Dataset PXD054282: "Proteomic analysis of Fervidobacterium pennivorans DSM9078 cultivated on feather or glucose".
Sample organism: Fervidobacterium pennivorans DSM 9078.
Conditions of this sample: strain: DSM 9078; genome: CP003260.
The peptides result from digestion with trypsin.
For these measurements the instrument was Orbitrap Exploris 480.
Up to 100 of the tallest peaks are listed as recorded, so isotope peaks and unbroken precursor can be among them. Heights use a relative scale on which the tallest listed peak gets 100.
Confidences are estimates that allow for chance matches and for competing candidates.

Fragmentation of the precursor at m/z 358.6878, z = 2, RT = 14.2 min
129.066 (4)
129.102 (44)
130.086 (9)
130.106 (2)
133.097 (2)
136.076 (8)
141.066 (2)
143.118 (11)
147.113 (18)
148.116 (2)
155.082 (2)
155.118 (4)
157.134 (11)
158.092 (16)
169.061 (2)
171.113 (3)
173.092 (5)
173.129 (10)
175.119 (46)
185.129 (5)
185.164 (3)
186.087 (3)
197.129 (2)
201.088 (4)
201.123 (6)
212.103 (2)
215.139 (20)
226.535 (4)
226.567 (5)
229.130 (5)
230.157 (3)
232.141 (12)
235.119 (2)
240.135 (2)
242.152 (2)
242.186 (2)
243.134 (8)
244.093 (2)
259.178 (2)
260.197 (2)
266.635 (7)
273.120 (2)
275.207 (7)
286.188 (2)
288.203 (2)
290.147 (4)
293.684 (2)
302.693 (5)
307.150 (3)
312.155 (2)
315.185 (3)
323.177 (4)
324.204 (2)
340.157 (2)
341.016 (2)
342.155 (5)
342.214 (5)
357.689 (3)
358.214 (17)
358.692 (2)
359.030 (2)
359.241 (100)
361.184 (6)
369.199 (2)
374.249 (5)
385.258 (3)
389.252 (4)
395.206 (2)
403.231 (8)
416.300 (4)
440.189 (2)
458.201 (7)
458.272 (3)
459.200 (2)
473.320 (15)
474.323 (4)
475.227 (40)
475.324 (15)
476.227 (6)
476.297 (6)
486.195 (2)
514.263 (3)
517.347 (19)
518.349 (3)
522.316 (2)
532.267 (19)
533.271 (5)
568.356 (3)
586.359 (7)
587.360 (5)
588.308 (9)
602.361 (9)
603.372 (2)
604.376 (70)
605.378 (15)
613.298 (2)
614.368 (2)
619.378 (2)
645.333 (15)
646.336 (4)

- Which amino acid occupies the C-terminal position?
  Arginine, written R.

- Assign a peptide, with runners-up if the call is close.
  {"AGINEGR": "confident"}

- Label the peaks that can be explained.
  129.066,b2
158.092,y1-NH3
175.119,y1
232.141,y2
242.152,b3
361.184,y3
458.201,y4-NH3
475.227,y4
476.227,y4 M+1
588.308,y5
645.333,y6
646.336,y6 M+1

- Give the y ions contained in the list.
  y1, y2, y3, y4, y5 and y6.

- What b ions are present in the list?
  b2 and b3.

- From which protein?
  Probable septum site-determining protein MinC (minC, H9UD30), residues 153 to 159.